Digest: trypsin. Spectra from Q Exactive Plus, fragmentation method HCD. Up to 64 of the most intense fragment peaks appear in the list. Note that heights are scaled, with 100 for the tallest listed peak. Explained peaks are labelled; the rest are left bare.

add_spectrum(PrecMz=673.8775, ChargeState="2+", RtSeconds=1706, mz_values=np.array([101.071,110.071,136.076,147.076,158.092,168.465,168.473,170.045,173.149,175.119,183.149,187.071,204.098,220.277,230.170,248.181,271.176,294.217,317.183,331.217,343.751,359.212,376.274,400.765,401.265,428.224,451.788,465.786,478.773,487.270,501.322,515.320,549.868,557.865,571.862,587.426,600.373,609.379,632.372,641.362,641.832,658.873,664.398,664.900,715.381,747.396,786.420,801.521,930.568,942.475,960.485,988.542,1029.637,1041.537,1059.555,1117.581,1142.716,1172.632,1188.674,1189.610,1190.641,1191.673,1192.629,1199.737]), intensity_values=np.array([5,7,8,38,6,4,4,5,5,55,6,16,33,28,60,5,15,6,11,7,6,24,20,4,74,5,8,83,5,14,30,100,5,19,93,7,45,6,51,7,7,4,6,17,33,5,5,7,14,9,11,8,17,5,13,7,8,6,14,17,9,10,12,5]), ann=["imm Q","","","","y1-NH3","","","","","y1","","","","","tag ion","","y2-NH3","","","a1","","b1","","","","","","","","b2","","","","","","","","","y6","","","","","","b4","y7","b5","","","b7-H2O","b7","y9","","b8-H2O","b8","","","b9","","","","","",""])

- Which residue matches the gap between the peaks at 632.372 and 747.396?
  The gap is 115.024, which matches aspartate (D), residue mass 115.027.

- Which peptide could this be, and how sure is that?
    [TMT6plex]-EQIDASSVLR 99%

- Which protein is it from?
  Glutamine--scyllo-inositol aminotransferase (DQK91_07735, A0A6P1ZIA0), residues 330 to 339 (not unique: other genes encoding it, 1).

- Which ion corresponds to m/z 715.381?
  You are looking at b4 at m/z 715.381, which corresponds to the first 4 residues (EQID), charge 1+.